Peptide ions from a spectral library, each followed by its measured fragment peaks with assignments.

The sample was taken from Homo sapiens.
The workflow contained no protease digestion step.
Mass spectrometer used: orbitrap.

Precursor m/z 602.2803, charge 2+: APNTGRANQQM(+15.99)
(84.045 12.7) (immonium Q-NH3)
(84.082 29.9)
(87.056 31.0) (immonium N)
(89.452 6.1)
(101.072 6.7) (immonium Q)
(103.366 5.5)
(110.071 19.8)
(111.626 5.5)
(129.102 36.7)
(141.102 70.0) (a2)
(146.330 5.8)
(166.053 100.0) (y1)
(167.081 7.7)
(169.097 39.4) (b2)
(184.108 7.4) (int(PN-CO))
(212.103 43.4) (int(PN))
(213.087 24.6)
(219.215 13.5)
(219.239 6.9)
(276.101 27.4) (y2-H2O)
(277.086 38.7) (y2-NH3)
(339.164 10.9)
(361.104 7.9)
(420.210 9.1)
(466.477 8.1)
(475.725 9.8)
(511.247 11.1) (b10-NH3++)
(526.253 17.9)
(549.241 12.5)
(549.738 18.7)
(557.760 14.7) (y10-H2O++)
(558.248 37.2) (y10-NH3++)
(562.267 12.8)
(594.279 11.5)
(739.344 9.3)
(756.374 20.4) (y7-CH4SO)
(757.092 9.7)
(782.389 20.0) (b8)
(820.369 62.0) (y7)
(839.412 14.6)
(840.392 11.7)
(857.412 18.1) (y8-CH4SO)
(882.447 19.0) (a9)
(910.442 47.5) (b9)
(921.419 56.5) (y8)
(922.409 10.9)
(971.462 41.7) (y9-CH4SO)
(1010.487 13.9)
(1018.441 17.6) (y9-NH3)
(1035.456 87.9) (y9)
(1038.501 38.9) (b10)
(1132.509 55.7) (y10)
How sure: almost certain

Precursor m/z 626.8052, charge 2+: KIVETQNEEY
(101.072 2.5) (immonium Q)
(102.055 14.0) (immonium E)
(110.072 4.8)
(120.081 6.0)
(129.102 18.2)
(136.075 27.0) (immonium Y)
(145.422 1.2)
(145.434 1.3)
(165.055 11.1)
(182.081 21.8) (y1)
(183.149 1.8)
(187.144 1.7)
(197.129 1.5)
(213.122 1.1)
(221.089 1.2)
(226.082 2.8)
(230.114 2.0)
(231.097 1.4)
(244.094 4.7)
(246.129 1.3)
(247.108 3.0)
(293.113 11.7) (y2-H2O)
(304.062 1.8)
(319.624 1.4)
(341.193 1.4) (b6-H2O++)
(341.257 3.1) (b3)
(355.068 1.4)
(373.137 1.8) (int(NEE))
(401.634 1.5)
(438.156 1.4)
(470.296 1.7) (b4)
(478.697 1.4)
(489.266 2.6)
(521.266 9.7)
(532.295 2.1)
(584.230 1.9)
(591.293 1.6)
(603.772 1.8)
(699.416 2.4) (b6)
(813.442 3.7) (b7)
(814.431 1.8)
(851.431 2.0)
(942.494 9.7) (b8)
(1071.488 2.2)
(1090.610 38.1)
(1154.606 100.0)
How sure: almost certain

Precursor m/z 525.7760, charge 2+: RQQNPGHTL
(74.060 6.1) (immonium T)
(84.045 6.4) (immonium Q-NH3)
(84.081 22.8)
(86.096 4.8) (immonium L/I)
(91.055 1.3)
(101.071 4.2) (immonium Q)
(102.055 2.2)
(110.071 52.4) (immonium H)
(112.087 1.9) (immonium R-NH3)
(115.087 10.7)
(126.055 1.3)
(129.102 34.6)
(130.049 1.6)
(136.075 5.7)
(141.102 5.9)
(142.411 1.2)
(143.081 7.6)
(145.382 1.4)
(157.108 2.4)
(161.092 1.7)
(169.096 5.9)
(171.113 1.3)
(182.080 2.2)
(187.143 1.2)
(195.087 1.6) (int(GH))
(200.139 1.4)
(201.123 1.2)
(214.118 1.6) (y4++)
(226.117 1.3)
(233.149 7.4) (y2)
(239.113 2.8) (int(HT))
(240.134 3.1)
(254.160 1.1)
(264.141 5.6) (b4++)
(285.164 1.8) (b2)
(292.138 1.3) (int(PGH))
(304.109 2.5)
(312.664 1.7) (b5++)
(341.176 1.8) (b6++)
(352.198 10.1) (y3-H2O)
(356.163 1.3)
(370.207 5.3) (y3)
(387.192 3.2)
(401.192 1.6) (b7-NH3++)
(413.224 3.4) (b3)
(419.741 2.1)
(438.218 5.2)
(444.164 5.4)
(444.740 1.8)
(446.234 1.6)
(461.459 1.5)
(469.234 5.3)
(474.732 2.1)
(476.284 3.3)
(479.758 1.7)
(493.277 1.6)
(497.752 1.6)
(499.269 6.3)
(506.272 5.0) (y5-H2O)
(507.263 2.3)
(510.240 1.9) (b4-NH3)
(624.318 1.6) (b5)
(653.344 5.8) (a6)
(664.312 2.0) (b6-NH3)
(681.341 74.9) (b6)
(790.406 45.1) (a7)
(818.396 50.9) (b7)
(873.439 14.5)
(901.438 11.8) (b8-H2O)
(919.450 56.2) (b8)
(986.522 6.1)
(1015.513 12.2)
(1032.531 100.0)
(1050.546 52.0) (precursor)
How sure: almost certain